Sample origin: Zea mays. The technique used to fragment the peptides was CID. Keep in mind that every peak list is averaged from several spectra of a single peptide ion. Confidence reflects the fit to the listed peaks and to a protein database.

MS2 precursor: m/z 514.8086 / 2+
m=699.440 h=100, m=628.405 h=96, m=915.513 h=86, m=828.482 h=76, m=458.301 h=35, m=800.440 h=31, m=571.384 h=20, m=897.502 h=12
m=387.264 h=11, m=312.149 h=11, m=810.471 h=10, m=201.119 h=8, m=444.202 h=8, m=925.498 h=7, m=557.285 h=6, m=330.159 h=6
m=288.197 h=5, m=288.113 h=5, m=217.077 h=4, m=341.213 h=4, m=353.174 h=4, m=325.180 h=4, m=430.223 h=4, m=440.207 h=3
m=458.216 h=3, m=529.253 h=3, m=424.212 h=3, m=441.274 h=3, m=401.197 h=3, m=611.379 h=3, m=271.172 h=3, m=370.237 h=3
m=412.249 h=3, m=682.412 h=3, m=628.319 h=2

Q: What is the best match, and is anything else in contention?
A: LSEAGLAVLR
Probability correct: 99%

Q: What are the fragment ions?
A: y7 (699.440); y6 (628.405); y9 (915.513); y8 (828.482); y4 (458.301); y5 (571.384); y9-18 (897.502); y3 (387.264); b3-18 (312.149); y8-18 (810.471); b2 (201.119); b3 (330.159); y2 (288.197); internal-SEA (288.113); internal-SE (217.077); internal-GLAV (341.213); a5 (430.223); b5-18 (440.207); b5 (458.216); y4-17 (441.274); b4 (401.197); y6-17 (611.379); y2-17 (271.172); y3-17 (370.237); y7-17 (682.412)

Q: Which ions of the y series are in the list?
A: y2, y3, y4, y5, y6, y7, y8 and y9.